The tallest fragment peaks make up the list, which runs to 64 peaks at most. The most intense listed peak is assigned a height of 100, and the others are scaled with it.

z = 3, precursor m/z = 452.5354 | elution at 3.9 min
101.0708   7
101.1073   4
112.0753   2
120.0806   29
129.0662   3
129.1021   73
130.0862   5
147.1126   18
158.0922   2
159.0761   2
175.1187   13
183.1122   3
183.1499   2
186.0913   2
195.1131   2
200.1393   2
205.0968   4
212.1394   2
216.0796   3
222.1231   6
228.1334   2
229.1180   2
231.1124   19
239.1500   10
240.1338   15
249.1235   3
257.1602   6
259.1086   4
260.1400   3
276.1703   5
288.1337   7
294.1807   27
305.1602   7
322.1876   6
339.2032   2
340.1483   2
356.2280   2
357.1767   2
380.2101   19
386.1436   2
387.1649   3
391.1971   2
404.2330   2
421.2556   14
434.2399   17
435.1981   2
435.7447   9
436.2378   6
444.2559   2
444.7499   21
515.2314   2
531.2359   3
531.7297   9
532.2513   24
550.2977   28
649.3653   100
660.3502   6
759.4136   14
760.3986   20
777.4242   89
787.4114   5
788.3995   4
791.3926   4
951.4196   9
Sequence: EFQC(cam)MKPC(cam)QK [very strong, 99%]
Chemical formula: C56H90N16O17S3; Precursor error: +0.9 ppm; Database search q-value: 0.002; Neutral mass: 1354.584 Da; Residues whose order the peaks leave open: E1-Q3, C8-Q9
Marked peaks:
  101.0708 imm(Q)
  101.1073 imm(K)
  120.0806 imm(F)
  129.1021 y1-H2O
  130.0862 y1-NH3
  147.1126 y1
  249.1235 a2
  257.1602 y2-H2O
  259.1086 b2-H2O
  387.1649 b3-H2O
  435.1981 y3
  515.2314 y4-NH3
  531.7297 y8-NH3^2
  532.2513 y4
  660.3502 y5
  791.3926 y6
  951.4196 y7

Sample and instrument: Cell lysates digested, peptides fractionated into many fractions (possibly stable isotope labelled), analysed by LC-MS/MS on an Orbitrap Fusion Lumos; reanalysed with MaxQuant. The digest was prepared with trypsin. Instrument of acquisition: Orbitrap Fusion Lumos.